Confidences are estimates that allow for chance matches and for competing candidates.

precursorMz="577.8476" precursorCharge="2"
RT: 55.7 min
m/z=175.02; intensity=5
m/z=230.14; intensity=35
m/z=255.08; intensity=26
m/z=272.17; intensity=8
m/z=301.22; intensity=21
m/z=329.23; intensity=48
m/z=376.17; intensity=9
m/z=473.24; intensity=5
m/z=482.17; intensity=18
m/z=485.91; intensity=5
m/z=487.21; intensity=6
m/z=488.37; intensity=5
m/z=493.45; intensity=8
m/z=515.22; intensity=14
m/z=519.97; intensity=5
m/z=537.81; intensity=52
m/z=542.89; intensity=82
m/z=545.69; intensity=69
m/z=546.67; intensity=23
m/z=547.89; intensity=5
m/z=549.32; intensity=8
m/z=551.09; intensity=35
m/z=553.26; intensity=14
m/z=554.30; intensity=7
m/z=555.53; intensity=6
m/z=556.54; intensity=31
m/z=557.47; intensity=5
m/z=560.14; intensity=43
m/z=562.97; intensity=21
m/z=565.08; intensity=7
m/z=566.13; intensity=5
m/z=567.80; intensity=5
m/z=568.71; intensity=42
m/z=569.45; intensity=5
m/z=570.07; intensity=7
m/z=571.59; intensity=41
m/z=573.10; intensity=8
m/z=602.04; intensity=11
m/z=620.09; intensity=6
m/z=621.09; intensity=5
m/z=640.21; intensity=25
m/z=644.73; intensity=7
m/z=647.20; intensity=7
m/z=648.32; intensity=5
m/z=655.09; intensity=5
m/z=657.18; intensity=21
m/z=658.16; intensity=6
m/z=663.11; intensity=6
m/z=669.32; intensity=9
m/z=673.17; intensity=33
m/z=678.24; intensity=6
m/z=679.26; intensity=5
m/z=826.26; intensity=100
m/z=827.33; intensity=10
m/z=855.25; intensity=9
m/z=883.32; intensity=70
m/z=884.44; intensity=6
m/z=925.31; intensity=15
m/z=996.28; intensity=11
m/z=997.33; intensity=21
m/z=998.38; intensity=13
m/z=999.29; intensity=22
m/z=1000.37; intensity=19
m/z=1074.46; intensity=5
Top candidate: [TMT6plex]-VWSAPLPR (0.98)
Formula: C52[13C]4H88N13[15N]O12
Mass error: -0.4 ppm
Matched intensity: 39%
Neutral mass: 1153.681 Da
What each peak is: 175.02 (y1) | 255.08 (y2-NH3) | 272.17 (y2) | 301.22 (a1) | 329.23 (b1) | 482.17 (y4) | 487.21 (a2) | 515.22 (b2) | 553.26 (y5) | 554.30 (y5 isotope) | 568.71 (p-H2O^2) | 602.04 (b3) | 640.21 (y6) | 655.09 (b4-H2O) | 673.17 (b4) | 826.26 (y7) | 827.33 (y7 isotope) | 883.32 (b6) | 884.44 (b6 isotope)

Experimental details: The sample was taken from Mus musculus. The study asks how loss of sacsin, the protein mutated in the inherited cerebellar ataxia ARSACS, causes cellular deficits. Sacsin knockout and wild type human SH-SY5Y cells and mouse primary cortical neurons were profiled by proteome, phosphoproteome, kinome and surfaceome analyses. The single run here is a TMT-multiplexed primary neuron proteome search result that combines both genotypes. The protein sample was treated with trypsin for digestion. These are CID spectra. Expect fragment mass errors of up to 0.5 m/z.